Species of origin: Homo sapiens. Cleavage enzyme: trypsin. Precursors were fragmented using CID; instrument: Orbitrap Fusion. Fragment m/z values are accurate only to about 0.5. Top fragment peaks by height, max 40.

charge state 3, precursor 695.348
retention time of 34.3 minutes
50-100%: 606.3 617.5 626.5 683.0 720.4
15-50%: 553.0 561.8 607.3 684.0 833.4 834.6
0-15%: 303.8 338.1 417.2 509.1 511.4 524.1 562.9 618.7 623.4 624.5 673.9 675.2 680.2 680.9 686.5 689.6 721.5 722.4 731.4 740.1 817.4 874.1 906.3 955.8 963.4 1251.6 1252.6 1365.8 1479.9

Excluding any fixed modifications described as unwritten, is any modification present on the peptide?
Reportable modification: yes; a TMT 6/10/11-plex tag on the N-terminus.

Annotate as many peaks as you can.
y2 +YR = 338.1, y4 +GN = 509.1, y5 +P = 606.3, y5^2 = 303.8, y6 +N = 720.4, y7 +I = 833.4, y7^2 = 417.2, y13^2 = 731.4, b2 +[TMT6plex]-FF = 524.1, b3 +V = 623.4, b7^2 = 511.4, b8^2 +T = 561.8, b9 +E = 1251.6, b9^2 = 626.5, b10^2 +I = 683.0, b11^2 +N = 740.1, b14^2 +PGN = 874.1, b15^2 +Y = 955.8, b8-H2O^2 = 553.0, b9-H2O^2 = 617.5, b10-H2O^2 = 673.9, precursor-H2O^3 = 689.6, y5 13C = 607.3, b3 13C = 624.5, y6 13C = 721.5, b9 13C = 1252.6

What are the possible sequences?
[TMT6plex]-FFVGPEDTEINPGNYR, near certain, 99%